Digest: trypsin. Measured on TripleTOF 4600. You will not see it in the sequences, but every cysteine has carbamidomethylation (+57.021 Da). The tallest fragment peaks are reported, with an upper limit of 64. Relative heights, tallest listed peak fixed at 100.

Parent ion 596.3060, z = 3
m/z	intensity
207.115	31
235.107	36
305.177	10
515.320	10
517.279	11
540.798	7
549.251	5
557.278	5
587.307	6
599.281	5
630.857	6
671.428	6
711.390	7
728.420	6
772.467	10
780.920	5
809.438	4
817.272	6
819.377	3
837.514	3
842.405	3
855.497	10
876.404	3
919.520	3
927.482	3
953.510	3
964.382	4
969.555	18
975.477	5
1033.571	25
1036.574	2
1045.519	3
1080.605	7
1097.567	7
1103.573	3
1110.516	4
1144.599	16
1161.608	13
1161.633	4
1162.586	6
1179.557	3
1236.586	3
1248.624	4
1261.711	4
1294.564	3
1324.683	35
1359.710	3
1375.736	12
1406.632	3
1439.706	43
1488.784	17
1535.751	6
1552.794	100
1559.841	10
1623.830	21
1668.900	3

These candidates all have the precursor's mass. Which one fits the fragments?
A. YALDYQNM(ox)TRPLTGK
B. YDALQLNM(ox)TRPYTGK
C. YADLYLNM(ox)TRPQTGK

Option A, YALDYQNM(ox)TRPLTGK.

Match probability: 0.99
Annotated peaks: y3 (305.177), y5 (515.320), y6 (671.428), y7 (772.467), y8 (919.520), y9 (1033.571), y9(2+) (517.279), y10 (1161.608), y11 (1324.683), y12 (1439.706), y13 (1552.794), y14 (1623.830), b2 (235.107), y9-CH4SO (969.555), y10-NH3 (1144.599), y13-CH4SO (1488.784), y13-NH3 (1535.751), a2 (207.115)